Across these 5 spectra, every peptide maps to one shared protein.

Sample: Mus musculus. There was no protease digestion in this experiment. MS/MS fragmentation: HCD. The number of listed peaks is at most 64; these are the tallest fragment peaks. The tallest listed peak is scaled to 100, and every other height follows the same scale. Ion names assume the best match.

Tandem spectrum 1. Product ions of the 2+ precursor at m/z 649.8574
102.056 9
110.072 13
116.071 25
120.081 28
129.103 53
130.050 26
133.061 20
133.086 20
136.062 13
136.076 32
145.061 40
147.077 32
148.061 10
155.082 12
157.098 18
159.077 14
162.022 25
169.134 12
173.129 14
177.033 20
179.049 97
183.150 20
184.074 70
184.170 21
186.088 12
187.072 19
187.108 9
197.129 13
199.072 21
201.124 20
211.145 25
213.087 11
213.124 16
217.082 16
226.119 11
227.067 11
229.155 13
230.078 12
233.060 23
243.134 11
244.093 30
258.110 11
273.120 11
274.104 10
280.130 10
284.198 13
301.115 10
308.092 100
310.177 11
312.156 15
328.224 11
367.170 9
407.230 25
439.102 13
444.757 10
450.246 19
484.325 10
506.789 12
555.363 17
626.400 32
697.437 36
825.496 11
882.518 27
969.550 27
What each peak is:
- y7+, 697.437
- y6+, 626.400
- y10+, 969.550
- y9+, 882.518
- b2-H2O+, 199.072
- y5+, 555.363
- b2+, 217.082
- b3-H2O+, 312.156
- y8+, 825.496
- y3+, 328.224
- y4+, 484.325
- a1+, 102.056
Proposed peptides:
1. ESLSGQAAARPLV [99%]

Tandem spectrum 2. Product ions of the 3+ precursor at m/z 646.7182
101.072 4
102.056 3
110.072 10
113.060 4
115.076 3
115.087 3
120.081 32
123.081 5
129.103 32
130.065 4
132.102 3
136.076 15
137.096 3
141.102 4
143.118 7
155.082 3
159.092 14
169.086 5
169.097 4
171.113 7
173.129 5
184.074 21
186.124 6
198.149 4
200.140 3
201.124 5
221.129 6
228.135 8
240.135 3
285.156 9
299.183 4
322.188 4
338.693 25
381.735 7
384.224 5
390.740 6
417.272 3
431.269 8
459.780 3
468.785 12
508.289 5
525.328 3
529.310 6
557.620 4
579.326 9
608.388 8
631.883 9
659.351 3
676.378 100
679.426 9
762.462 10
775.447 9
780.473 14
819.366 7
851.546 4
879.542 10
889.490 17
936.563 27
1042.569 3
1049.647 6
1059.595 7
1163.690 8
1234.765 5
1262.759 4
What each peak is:
- y6+, 676.378
- imm F, 120.081
- b10+, 936.563
- y6++, 338.693
- y8+, 889.490
- b8+, 780.473
- b10++, 468.785
- b9+, 879.542
- b8-H2O+, 762.462
- y5+, 579.326
- b7+, 679.426
- int GLN, 285.156
- b13++, 631.883
- y7+, 775.447
- int LN, 228.135
- b12+, 1163.690
- b6+, 608.388
- b9-H2O++, 431.269
- int VA-CO, 143.118
- y10+, 1059.595
- int VA, 171.113
- b8-H2O++, 381.735
- b8++, 390.740
- b11+, 1049.647
- int TV-CO, 173.129
- int TV, 201.124
- int VGLN, 384.224
- a13+, 1234.765
- y4+, 508.289
- int PA, 169.097
- int PA-CO, 141.102
- b13+, 1262.759
- b3+, 299.183
- a9+, 851.546
- y2+, 322.188
- y6-NH3+, 659.351
- b11++, 525.328
- int LN-CO, 200.140
- y10-NH3+, 1042.569
- b10-H2O++, 459.780
- a2+, 115.087
Proposed peptides:
1. AARPLVATVGLNVPASVRF [99%]

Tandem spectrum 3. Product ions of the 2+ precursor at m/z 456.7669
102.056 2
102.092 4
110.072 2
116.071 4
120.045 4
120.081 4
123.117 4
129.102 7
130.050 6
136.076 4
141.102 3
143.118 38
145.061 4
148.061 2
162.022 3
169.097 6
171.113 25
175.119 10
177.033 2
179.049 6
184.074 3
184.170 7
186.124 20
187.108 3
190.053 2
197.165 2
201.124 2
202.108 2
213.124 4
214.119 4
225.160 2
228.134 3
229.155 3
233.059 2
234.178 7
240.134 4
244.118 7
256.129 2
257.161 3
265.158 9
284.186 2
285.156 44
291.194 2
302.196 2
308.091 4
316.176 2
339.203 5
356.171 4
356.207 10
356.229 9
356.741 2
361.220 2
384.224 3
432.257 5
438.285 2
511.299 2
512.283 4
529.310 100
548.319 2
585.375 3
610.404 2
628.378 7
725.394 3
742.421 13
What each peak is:
- y5+, 529.310
- b3+, 285.156
- a2+, 143.118
- b2+, 171.113
- int NV-CO, 186.124
- y7+, 742.421
- y1+, 175.119
- a4+, 356.229
- y5++, 265.158
- y6+, 628.378
- int PA, 169.097
- y4+, 432.257
- int NV, 214.119
- y5-NH3+, 512.283
- b4+, 384.224
- a3+, 257.161
- int PA-CO, 141.102
- int SV, 187.108
- y7-NH3+, 725.394
- int LN, 228.134
- y3+, 361.220
- int PAS, 256.129
- y5-H2O+, 511.299
Proposed peptides:
1. GLNVPASVR [99%]

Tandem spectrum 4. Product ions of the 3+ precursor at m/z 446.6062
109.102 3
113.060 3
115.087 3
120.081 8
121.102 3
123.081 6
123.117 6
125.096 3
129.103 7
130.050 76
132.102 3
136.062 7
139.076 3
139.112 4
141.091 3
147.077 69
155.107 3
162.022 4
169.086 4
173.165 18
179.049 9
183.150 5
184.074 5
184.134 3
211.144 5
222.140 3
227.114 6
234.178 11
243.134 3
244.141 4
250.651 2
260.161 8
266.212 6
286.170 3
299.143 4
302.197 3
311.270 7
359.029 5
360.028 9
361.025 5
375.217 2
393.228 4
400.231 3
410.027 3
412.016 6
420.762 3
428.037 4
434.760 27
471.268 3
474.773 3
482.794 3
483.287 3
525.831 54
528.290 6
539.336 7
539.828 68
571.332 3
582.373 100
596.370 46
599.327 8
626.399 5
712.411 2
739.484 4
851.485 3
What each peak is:
- y1-NH3+, 130.050
- y1+, 147.077
- b11++, 539.828
- b12++, 596.370
- b9++, 434.760
- y2+, 260.161
- b7+, 599.327
- b6+, 528.290
- b2-NH3+, 227.114
- y5+, 626.399
- int PL, 211.144
- int PL-CO, 183.150
- b2+, 244.141
- y6+, 739.484
- b10++, 483.287
- b4+, 400.231
- b9-NH3+, 851.485
- b5+, 471.268
- b10-NH3++, 474.773
- a7+, 571.332
- y2-NH3+, 243.134
- b8+, 712.411
Proposed peptides:
1. SRGVAGALRPLLQ [99%]

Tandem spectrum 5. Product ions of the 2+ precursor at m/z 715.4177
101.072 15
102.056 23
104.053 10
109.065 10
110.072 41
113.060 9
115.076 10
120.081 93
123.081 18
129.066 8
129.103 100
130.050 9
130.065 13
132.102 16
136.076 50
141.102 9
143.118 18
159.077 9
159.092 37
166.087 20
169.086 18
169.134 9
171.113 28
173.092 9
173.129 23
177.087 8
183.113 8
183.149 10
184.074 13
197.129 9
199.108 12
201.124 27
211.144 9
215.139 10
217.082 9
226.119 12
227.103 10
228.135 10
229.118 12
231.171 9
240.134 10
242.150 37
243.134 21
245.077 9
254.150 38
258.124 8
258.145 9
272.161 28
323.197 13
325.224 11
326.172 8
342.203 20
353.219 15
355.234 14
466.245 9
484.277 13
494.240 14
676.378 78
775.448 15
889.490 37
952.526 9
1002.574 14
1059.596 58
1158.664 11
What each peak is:
- imm F, 120.081
- y6+, 676.378
- y10+, 1059.596
- b3-H2O+, 254.150
- y8+, 889.490
- b2+, 171.113
- b3+, 272.161
- y1+, 166.087
- a2+, 143.118
- y7+, 775.448
- b4-H2O+, 353.219
- y9+, 1002.574
- y11+, 1158.664
- int TVG-H2O, 240.134
- int TVG, 258.145
Proposed peptides:
1. VATVGLNVPASVRF [99%]

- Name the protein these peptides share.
  Cytochrome b-c1 complex subunit Rieske, mitochondrial (Uqcrfs1, Q9CR68).

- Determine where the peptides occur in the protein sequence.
  SRGVAGALRPLLQ (19-31), ESLSGQAAARPLV (53-65), AARPLVATVGLNVPASVRF (60-78), VATVGLNVPASVRF (65-78), GLNVPASVR (69-77).

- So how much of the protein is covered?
  14% coverage, from 39 of 274 residues.